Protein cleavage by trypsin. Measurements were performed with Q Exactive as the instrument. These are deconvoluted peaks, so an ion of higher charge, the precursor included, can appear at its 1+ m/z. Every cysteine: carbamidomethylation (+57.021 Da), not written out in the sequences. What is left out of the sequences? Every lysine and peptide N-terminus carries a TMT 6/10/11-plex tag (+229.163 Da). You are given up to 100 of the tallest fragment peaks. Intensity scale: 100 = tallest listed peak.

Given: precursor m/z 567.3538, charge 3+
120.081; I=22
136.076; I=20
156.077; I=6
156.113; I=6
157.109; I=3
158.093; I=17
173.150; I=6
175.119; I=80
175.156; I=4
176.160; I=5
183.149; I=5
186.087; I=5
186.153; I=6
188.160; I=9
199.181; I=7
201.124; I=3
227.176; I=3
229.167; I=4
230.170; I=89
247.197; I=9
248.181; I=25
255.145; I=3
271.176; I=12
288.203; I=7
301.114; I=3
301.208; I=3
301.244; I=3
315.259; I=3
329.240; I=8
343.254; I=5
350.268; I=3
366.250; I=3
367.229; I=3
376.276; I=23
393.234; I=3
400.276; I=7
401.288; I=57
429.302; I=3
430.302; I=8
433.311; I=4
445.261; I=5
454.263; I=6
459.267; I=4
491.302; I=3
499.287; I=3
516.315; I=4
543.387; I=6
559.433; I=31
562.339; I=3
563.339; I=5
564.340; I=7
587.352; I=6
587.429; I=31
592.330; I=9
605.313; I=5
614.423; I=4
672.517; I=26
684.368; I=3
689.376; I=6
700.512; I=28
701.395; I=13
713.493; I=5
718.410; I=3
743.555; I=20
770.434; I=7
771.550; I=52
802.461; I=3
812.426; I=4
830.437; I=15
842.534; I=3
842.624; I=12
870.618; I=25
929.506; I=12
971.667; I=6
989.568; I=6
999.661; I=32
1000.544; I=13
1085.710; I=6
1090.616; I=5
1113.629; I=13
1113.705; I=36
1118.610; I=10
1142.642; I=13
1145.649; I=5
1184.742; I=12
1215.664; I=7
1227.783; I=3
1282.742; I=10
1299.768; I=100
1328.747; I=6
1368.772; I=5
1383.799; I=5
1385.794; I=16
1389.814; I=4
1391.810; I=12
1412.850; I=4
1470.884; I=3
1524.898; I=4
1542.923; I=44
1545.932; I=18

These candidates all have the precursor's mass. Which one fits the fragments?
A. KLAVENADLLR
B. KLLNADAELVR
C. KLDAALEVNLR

Select A (KLAVENADLLR). Matched b and y ions stand at 19 for A, 9 for B and 7 for C.

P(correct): 99%
Peaks accounted for:
1299.768	b8
230.170	cleaved tag
175.119	y1
401.288	y3
771.550	b3
1113.705	b6
999.661	b5
559.433	a1
587.429	b1
700.512	b2
672.517	a2
870.618	b4
743.555	a3
158.093	y1-NH3
830.437	y7
1113.629	y10
701.395	y6
1000.544	y9
1184.742	b7
842.624	a4
929.506	y8
271.176	y2-NH3
1282.742	b8-NH3
288.203	y2
199.181	int LL-CO
587.352	y5
971.667	a5
1085.710	a6
186.087	int NA
812.426	y7-H2O
1412.850	b9
516.315	y4
157.109	y1-H2O
499.287	y4-NH3
227.176	int LL
684.368	y6-NH3
301.114	int NAD